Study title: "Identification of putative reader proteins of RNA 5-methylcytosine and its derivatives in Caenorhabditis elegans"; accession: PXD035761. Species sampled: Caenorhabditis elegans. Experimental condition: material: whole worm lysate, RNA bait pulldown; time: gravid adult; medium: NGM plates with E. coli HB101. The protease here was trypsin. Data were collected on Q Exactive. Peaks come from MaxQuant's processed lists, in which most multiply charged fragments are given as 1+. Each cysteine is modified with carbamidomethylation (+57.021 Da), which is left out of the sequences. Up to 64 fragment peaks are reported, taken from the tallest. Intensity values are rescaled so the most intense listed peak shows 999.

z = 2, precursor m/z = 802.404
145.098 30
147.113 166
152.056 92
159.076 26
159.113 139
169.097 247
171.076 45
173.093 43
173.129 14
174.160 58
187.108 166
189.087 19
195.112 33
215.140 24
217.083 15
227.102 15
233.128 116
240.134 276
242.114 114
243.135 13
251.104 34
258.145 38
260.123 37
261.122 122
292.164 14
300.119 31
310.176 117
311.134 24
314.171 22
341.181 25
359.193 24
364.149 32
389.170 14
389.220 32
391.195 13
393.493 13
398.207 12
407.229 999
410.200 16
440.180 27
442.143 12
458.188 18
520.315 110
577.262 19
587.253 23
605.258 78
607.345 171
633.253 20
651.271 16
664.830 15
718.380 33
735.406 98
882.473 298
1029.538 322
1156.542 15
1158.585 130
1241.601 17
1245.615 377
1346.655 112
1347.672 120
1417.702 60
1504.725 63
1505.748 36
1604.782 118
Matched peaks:
ion	m/z
y(3)	407.23
y(10)	1245.62
y(8)	1029.54
y(7)	882.47
b(3)-H2O	240.13
b(2)-H2O	169.10
y(5)	607.35
b(2)	187.11
y(1)	147.11
a(2)	159.11
y(9)	1158.59
int. PY	261.12
y(2)	310.18
int. PY-CO	233.13
int. SAT-H2O	242.11
y(11)	1346.66
y(4)	520.32
y(6)	735.41
y(13)	1504.73
y(12)	1417.70
int. TS-H2O	171.08
int. AT	173.09
b(3)	258.15
int. SAT	260.12
y(6)-NH3	718.38
y(3)-H2O	389.22
int. SEF	364.15
int. AT-CO	145.10
int. SA	159.08
b(4)-H2O	341.18
b(4)	359.19
int. TS	189.09
y(11)-H2O²⁺	664.83
int. SE	217.08
y(2)-H2O	292.16
Proposed peptide: VSATSEFFQSLPYK (0.99)
Mods: none | Molecular formula: C75H110N16O23 | Calculated mass: 1602.7930 Da | Share of listed intensity explained: 83% | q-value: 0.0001 | Taxon: Caenorhabditis elegans | Neutral mass: 1602.793 Da | Residues whose order the peaks leave open: none